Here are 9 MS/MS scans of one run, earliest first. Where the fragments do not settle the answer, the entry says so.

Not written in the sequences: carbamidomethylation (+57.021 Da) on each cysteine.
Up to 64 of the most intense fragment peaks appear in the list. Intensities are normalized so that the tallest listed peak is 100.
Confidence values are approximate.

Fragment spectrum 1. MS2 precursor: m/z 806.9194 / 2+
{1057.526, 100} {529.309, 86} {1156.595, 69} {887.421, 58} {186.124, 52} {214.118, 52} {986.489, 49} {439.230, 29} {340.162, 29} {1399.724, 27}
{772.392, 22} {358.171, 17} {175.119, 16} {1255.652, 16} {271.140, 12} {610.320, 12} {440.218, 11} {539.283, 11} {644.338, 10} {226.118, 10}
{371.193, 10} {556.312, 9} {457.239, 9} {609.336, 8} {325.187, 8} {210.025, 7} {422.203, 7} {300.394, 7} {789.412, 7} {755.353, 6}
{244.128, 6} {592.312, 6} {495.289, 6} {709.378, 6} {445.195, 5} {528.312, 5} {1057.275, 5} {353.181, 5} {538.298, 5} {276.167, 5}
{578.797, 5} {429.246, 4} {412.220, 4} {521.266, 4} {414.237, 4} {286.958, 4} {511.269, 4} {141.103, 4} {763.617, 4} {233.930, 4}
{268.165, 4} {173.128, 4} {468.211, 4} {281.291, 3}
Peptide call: NVGSVVAVDQDPK(fo)TR, fairly confident, 90%
Theoretical neutral mass: 1611.8216 Da; Matched intensity: 85%; Bond coverage: 12 of 14; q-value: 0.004; Neutral mass: 1611.824 Da; Order taken from the database: N1-V2, P12-K13
Annotated peaks: 175.119 -> y1; 186.124 -> a2; 214.118 -> b2; 226.118 -> int(VGS-H2O); 244.128 -> int(VGS); 271.140 -> b3; 276.167 -> y2; 340.162 -> b4-H2O; 358.171 -> b4; 429.246 -> a5; 439.230 -> b5-H2O; 440.218 -> b5-NH3; 457.239 -> b5; 528.312 -> a6; 529.309 -> y4; 538.298 -> b6-H2O; 539.283 -> b6-NH3; 556.312 -> b6; 578.797 -> y10++; 609.336 -> b7-H2O; 610.320 -> b7-NH3; 644.338 -> y5; 772.392 -> y6; 887.421 -> y7; 986.489 -> y8; 1057.526 -> y9; 1156.595 -> y10; 1255.652 -> y11; 1399.724 -> y13

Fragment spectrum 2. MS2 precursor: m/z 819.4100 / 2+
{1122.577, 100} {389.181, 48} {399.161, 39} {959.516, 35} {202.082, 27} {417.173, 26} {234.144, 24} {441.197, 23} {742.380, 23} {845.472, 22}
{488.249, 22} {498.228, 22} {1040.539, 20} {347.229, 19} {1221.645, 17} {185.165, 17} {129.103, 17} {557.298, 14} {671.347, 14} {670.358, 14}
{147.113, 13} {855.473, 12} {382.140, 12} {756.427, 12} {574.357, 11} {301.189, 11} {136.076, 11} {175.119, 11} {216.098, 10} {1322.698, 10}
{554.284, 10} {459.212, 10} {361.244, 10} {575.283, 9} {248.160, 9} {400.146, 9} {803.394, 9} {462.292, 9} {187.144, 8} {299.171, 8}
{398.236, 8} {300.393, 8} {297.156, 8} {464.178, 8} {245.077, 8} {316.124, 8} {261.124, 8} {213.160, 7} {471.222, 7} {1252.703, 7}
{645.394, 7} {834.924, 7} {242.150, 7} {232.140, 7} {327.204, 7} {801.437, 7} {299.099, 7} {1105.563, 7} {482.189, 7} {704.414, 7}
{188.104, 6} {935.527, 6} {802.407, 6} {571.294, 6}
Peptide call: SNNTVYNAT(fo)AGGIISK, fairly confident, 90%
Theoretical neutral mass: 1636.8057 Da; Matched intensity: 50%; Bond coverage: 11 of 15; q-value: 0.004; Neutral mass: 1636.805 Da; Order taken from the database: S1-N2, A8-T9, G11-I13
Annotated peaks: 129.103 -> y1-H2O; 136.076 -> Imm-Y; 147.113 -> y1; 188.104 -> int(NT-CO); 202.082 -> b2; 216.098 -> int(NT); 234.144 -> y2; 299.099 -> b3-NH3; 299.171 -> int(AGGI); 316.124 -> b3; 347.229 -> y3; 399.161 -> b4-H2O; 400.146 -> b4-NH3; 417.173 -> b4; 498.228 -> b5-H2O; 574.357 -> y6; 645.394 -> y7; 756.427 -> y8-H2O; 845.472 -> y9; 959.516 -> y10; 1122.577 -> y11; 1221.645 -> y12; 1322.698 -> y13

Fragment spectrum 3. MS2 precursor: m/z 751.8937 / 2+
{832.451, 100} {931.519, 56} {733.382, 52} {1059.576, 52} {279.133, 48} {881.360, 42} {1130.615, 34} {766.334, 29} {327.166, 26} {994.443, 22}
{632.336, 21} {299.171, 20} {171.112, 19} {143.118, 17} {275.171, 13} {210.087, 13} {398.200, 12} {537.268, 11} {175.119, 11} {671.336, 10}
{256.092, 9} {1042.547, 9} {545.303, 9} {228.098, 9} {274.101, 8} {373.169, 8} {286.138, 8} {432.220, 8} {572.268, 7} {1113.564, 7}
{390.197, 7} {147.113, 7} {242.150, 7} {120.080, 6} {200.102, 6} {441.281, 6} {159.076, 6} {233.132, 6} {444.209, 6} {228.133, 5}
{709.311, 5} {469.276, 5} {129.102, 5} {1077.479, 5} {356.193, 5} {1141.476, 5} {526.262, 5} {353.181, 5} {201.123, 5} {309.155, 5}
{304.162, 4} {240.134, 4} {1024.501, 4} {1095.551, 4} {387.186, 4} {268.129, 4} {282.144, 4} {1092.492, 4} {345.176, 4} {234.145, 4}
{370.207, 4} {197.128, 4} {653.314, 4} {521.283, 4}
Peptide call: ASS(fo)VAQVVTSLQER, leaning, 75%; alternatively AS(fo)SVAQVVTSLQER, doubtful, 5%; alternatively (fo)-ASSVAQVVTSLQER, doubtful, 5%
Localization is not certain.
Taxon: Arabidopsis thaliana; Neutral mass: 1501.773 Da
Annotated peaks (first sequence): 143.118 -> int(VA-CO); 159.076 -> b2; 171.112 -> int(VA); 175.119 -> y1; 200.102 -> int(AQ); 201.123 -> int(VT); 228.133 -> int(QV); 242.150 -> int(LQ); 256.092 -> b3-H2O; 268.129 -> int(S(fo)VA-H2O); 274.101 -> b3; 286.138 -> int(S(fo)VA); 299.171 -> int(VAQ); 304.162 -> y2; 345.176 -> a4; 373.169 -> b4; 432.220 -> y3; 444.209 -> b5; 521.283 -> y9-H2O++; 545.303 -> y4; 572.268 -> b6; 632.336 -> y5; 671.336 -> b7; 733.382 -> y6; 832.451 -> y7; 931.519 -> y8; 1042.547 -> y9-NH3; 1059.576 -> y9; 1130.615 -> y10

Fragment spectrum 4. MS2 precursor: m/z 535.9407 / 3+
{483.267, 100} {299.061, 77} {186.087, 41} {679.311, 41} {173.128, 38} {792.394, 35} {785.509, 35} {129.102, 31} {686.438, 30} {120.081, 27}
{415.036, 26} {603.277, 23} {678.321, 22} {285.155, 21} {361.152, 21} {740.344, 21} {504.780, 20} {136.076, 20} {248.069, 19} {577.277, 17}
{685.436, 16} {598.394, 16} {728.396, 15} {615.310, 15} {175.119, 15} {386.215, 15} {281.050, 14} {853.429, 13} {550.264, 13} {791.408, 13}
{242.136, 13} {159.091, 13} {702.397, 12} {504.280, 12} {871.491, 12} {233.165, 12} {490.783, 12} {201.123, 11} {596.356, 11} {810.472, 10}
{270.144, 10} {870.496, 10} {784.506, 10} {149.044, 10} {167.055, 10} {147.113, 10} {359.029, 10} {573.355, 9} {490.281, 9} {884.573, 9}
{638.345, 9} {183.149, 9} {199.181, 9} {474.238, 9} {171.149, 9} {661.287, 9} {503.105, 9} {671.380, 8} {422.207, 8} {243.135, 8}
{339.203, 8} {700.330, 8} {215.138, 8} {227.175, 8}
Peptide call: SCILEPLIEQM(ox)QK selected as M+1, confident, 99%
Theoretical neutral mass: 1603.7950 Da; Matched intensity: 22%; Bond coverage: 10 of 12; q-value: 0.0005; Neutral mass: 1604.800 Da (M+1 peak); Order taken from the database: S1-C2, M11-Q12
Annotated peaks: 129.102 -> y1-H2O; 147.113 -> y1; 248.069 -> b2; 361.152 -> b3; 422.207 -> y3; 474.238 -> b4; 550.264 -> y4; 603.277 -> b5; 615.310 -> y5-CH4SO; 661.287 -> y5-H2O; 679.311 -> y5; 700.330 -> b6; 728.396 -> y6-CH4SO; 792.394 -> y6

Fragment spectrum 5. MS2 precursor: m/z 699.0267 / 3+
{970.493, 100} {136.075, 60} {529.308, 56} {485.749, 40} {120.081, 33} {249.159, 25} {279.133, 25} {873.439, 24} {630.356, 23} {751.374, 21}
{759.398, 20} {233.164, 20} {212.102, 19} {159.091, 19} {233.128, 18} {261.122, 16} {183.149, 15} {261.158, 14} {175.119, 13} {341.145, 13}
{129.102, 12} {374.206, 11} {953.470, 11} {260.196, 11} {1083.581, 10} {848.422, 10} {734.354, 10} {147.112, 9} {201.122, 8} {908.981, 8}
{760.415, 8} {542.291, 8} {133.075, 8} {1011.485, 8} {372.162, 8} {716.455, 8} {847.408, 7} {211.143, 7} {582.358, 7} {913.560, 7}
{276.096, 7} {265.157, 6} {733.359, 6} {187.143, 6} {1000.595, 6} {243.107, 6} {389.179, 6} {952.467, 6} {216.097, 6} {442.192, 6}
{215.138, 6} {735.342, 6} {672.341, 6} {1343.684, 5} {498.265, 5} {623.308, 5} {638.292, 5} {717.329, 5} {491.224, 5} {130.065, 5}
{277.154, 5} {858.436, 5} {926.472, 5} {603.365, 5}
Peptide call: IFFTNQPYLPNETPSGLR selected as M+1, confident, 99%
Theoretical neutral mass: 2093.0582 Da; Matched intensity: 75%; Bond coverage: 11 of 17; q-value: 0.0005; Neutral mass: 2094.058 Da (M+1 peak); Order taken from the database: I1-F2, F3-N5, P14-L17
Annotated peaks: 120.081 -> Imm-F; 136.075 -> Imm-Y; 175.119 -> y1; 183.149 -> int(LP-CO); 211.143 -> int(LP); 212.102 -> int(PN); 216.097 -> int(TN); 233.128 -> int(PY-CO); 233.164 -> a2; 243.107 -> int(NQ); 249.159 -> int(YL-CO); 261.122 -> int(PY); 261.158 -> b2; 265.157 -> y5++; 277.154 -> int(YL); 341.145 -> int(PNE); 374.206 -> int(PYL); 389.179 -> int(QPY); 442.192 -> int(PNET); 485.749 -> y9++; 491.224 -> int(FTNQ); 529.308 -> y5; 542.291 -> y10++; 623.308 -> b5; 630.356 -> y6; 672.341 -> y12++; 733.359 -> b6-H2O; 734.354 -> b6-NH3; 751.374 -> b6; 759.398 -> y7; 848.422 -> b7; 873.439 -> y8; 953.470 -> y9-NH3; 970.493 -> y9; 1011.485 -> b8; 1083.581 -> y10; 1343.684 -> y12

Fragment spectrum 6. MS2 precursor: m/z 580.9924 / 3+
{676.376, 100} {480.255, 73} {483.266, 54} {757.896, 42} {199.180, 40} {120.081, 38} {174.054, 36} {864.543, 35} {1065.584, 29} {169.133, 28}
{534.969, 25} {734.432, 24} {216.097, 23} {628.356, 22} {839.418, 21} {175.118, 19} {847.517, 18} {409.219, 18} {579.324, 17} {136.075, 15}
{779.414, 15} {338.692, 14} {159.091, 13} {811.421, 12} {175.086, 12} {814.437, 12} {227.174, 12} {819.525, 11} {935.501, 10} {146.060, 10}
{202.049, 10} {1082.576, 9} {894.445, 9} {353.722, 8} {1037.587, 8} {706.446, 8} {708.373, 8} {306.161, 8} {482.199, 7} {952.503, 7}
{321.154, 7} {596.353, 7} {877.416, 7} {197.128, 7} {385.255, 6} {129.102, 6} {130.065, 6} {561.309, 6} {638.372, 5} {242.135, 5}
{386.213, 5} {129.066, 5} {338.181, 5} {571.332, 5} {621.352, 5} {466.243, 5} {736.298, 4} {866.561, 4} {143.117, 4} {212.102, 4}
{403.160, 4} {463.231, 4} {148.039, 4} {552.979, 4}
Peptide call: IIFRGFIW(diox)PVAAYR, fairly confident, 90%
Theoretical neutral mass: 1739.9511 Da; Matched intensity: 57%; Bond coverage: 10 of 13; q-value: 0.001; Neutral mass: 1739.955 Da; Order taken from the database: F3-F6
Annotated peaks: 120.081 -> Imm-F; 136.075 -> Imm-Y; 159.091 -> Imm-W; 169.133 -> int(PV-CO); 175.118 -> y1; 197.128 -> int(PV); 199.180 -> a2; 227.174 -> b2; 321.154 -> y2-NH3; 338.181 -> y2; 338.692 -> y6++; 409.219 -> y3; 463.231 -> y4-NH3; 480.255 -> y4; 579.324 -> y5; 676.376 -> y6; 734.432 -> b6; 757.896 -> y12++; 814.437 -> y13++; 819.525 -> a7; 847.517 -> b7; 877.416 -> y7-NH3; 894.445 -> y7; 1037.587 -> a8; 1065.584 -> b8

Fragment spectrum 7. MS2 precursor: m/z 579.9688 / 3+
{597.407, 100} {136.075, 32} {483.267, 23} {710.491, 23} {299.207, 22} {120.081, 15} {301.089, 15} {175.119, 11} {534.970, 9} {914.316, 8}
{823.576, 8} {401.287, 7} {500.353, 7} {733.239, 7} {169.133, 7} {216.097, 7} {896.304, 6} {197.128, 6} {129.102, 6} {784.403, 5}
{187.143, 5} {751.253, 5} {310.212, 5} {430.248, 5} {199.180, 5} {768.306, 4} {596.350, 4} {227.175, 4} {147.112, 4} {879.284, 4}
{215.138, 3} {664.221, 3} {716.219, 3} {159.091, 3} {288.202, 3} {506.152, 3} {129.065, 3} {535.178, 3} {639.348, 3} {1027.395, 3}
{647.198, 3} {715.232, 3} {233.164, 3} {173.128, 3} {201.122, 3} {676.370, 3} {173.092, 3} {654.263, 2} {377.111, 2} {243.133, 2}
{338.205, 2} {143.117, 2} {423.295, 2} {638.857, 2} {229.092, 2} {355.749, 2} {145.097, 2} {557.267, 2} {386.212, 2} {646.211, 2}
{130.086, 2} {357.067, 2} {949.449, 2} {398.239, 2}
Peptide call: SAM(ox)NDESYILPVLLR selected as M+1, confident, 99%
Theoretical neutral mass: 1735.8815 Da; Matched intensity: 64%; Bond coverage: 10 of 14; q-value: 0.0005; Neutral mass: 1736.885 Da (M+1 peak); Order taken from the database: S1-D5
Annotated peaks: 136.075 -> Imm-Y; 169.133 -> int(PV-CO); 175.119 -> y1; 197.128 -> int(PV); 199.180 -> int(IL-CO); 227.175 -> int(IL); 288.202 -> y2; 299.207 -> y5++; 310.212 -> int(LPV); 355.749 -> y6++; 377.111 -> int(M(ox)ND); 401.287 -> y3; 423.295 -> int(ILPV); 500.353 -> y4; 506.152 -> int(M(ox)NDE); 535.178 -> b5; 597.407 -> y5; 646.211 -> b6-H2O; 647.198 -> b6-NH3; 664.221 -> b6; 710.491 -> y6; 733.239 -> b7-H2O; 751.253 -> b7; 823.576 -> y7; 896.304 -> b8-H2O; 914.316 -> b8; 1027.395 -> b9

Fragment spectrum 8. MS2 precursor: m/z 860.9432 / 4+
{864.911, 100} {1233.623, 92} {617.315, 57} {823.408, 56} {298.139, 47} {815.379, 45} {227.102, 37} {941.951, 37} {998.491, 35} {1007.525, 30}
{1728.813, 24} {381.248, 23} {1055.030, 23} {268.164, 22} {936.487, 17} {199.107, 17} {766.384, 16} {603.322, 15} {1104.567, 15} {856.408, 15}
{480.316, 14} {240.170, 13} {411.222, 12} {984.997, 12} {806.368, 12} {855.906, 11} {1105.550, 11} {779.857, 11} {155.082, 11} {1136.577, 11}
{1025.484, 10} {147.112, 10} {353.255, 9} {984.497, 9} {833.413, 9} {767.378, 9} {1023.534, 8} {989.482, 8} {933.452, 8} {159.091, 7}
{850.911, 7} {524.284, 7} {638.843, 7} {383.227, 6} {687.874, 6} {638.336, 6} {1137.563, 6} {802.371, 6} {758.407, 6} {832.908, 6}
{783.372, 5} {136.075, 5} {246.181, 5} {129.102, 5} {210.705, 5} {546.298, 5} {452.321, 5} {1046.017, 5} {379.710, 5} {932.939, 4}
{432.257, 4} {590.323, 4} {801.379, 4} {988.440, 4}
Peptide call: ESELIHCRW(ox)AM(ox)LAVPGILVPEALGYGNWVK, tentative, 55%; alternatively ESELIH(ox)CRWAM(ox)LAVPGILVPEALGYGNWVK, doubtful, 10%
Localization is not certain.
Neutral mass: 3439.744 Da
Annotated peaks (first sequence): 129.102 -> y1-H2O; 136.075 -> Imm-Y; 147.112 -> y1; 155.082 -> int(PG); 159.091 -> Imm-W; 199.107 -> int(PE-CO); 227.102 -> int(PE); 246.181 -> y2; 268.164 -> int(AVP); 298.139 -> int(PEA); 381.248 -> int(LAVP); 411.222 -> int(PEAL); 432.257 -> y3; 480.316 -> int(PGILV); 546.298 -> y4; 603.322 -> y5; 617.315 -> y11++; 766.384 -> y6; 779.857 -> b12++; 815.379 -> b13++; 823.408 -> y7; 855.906 -> b14-H2O++; 856.408 -> b14-H2O++ 13C; 864.911 -> b14++; 932.939 -> b16-H2O++; 936.487 -> y8; 941.951 -> b16++; 989.482 -> b17-H2O++; 998.491 -> b17++; 1007.525 -> y9; 1025.484 -> b8; 1046.017 -> b18-H2O++; 1055.030 -> b18++; 1104.567 -> b19++; 1136.577 -> y10; 1233.623 -> y11; 1728.813 -> b14

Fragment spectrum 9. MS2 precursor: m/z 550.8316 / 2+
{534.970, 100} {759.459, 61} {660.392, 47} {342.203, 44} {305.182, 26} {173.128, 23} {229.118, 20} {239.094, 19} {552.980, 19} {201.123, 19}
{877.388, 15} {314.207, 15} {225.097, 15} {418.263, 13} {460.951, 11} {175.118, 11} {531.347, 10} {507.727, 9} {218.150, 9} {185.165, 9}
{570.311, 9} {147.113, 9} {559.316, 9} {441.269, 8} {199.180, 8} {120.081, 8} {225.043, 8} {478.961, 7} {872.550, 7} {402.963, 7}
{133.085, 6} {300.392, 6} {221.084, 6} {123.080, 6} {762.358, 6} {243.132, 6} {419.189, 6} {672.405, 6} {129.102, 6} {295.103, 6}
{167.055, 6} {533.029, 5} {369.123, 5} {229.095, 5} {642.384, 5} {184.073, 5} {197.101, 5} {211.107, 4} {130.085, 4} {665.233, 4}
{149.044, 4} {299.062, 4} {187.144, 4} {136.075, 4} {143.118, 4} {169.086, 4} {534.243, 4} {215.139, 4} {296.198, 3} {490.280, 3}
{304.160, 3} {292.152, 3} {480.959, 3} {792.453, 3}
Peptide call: (fo)-SLLVELISAK, leaning, 80%; alternatively S(fo)LLVELISAK, doubtful, 10%
Localization is not certain.
Neutral mass: 1099.649 Da
Annotated peaks (first sequence): 129.102 -> y1-H2O; 130.085 -> y1-NH3; 147.113 -> y1; 201.123 -> a2; 211.107 -> b2-H2O; 215.139 -> int(EL-CO); 218.150 -> y2; 229.118 -> b2; 243.132 -> int(EL); 305.182 -> y3; 314.207 -> a3; 342.203 -> b3; 418.263 -> y4; 441.269 -> b4; 531.347 -> y5; 570.311 -> b5; 642.384 -> y6-H2O; 660.392 -> y6; 759.459 -> y7; 872.550 -> y8

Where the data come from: The origin of the sample is Arabidopsis thaliana. Proteolysis: trypsin. The instrument was Q Exactive, and the fragmentation method was HCD.